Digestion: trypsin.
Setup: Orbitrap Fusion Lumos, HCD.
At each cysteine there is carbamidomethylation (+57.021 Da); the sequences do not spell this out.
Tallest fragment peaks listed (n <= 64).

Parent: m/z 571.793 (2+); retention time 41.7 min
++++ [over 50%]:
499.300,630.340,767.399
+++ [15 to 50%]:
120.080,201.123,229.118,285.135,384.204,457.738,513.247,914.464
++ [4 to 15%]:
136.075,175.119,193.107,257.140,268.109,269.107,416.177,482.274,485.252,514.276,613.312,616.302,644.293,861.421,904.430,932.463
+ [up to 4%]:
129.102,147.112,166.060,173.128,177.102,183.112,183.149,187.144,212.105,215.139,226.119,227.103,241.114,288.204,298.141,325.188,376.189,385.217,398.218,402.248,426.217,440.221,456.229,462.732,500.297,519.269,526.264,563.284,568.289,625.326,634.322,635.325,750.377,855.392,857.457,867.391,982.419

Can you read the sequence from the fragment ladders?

Precursor m/z 571.793 at 2+ works out to 1141.571 Da neutral mass.

From the C-terminus, the y series, with water plus one proton (19.018) as its origin:
y1 175.119: +156.101 = R
y2 288.204: +113.085 = L/I
y3 402.248: +114.044 = N
y4 499.300: +97.052 = P
y5 630.340: +131.040 = M
y6 767.399: +137.059 = H
y7 914.464: +147.065 = F
How far from the last y ion to MH+? 228.11 = a gap that fits D + L/I, or E + V (order open)

b ladder, starting at 1.007 for a proton, read from the N-terminus:
b2 229.118: +228.111 = a gap that fits D + L/I, or E + V, or M + P (order open)
b3 376.189: +147.071 = F
b4 513.247: +137.058 = H
b5 644.293: +131.046 = M
b7 855.392: +211.099 = a gap that fits N + P (order open)
From the last b ion up to MH+ less water: 269.18 = a gap that fits L/I + R (order open)

What the steps support is [228.111 Da]FHMPNLR; they leave the rest open. Leu and Ile weigh the same, so both are written L.

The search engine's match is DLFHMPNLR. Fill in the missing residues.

228.111: DL, 228.111 by calculation
The peptide's calculated mass is 1141.570 Da.

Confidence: 99%
What each peak is:
* 175.119 = y1
* 288.204 = y2
* 402.248 = y3
* 499.300 = y4
* 630.340 = y5
* 767.399 = y6
* 384.204 = y6++
* 914.464 = y7
* 457.738 = y7++
* 514.276 = y8++
* 229.118 = b2
* 376.189 = b3
* 513.247 = b4
* 644.293 = b5
* 855.392 = b7
* 385.217 = y3-NH3
* 482.274 = y4-NH3
* 613.312 = y5-NH3
* 750.377 = y6-NH3
* 201.123 = a2
* 485.252 = a4
* 563.284 = prec-NH3++
* 212.105 = internal-PN
* 241.114 = internal-HM-CO
* 257.140 = internal-FH-CO
* 269.107 = internal-HM
* 285.135 = internal-FH
* 325.188 = internal-PNL
* 398.218 = internal-LFH
* 416.177 = internal-FHM
* 456.229 = internal-MPNL
* 120.080 = imm F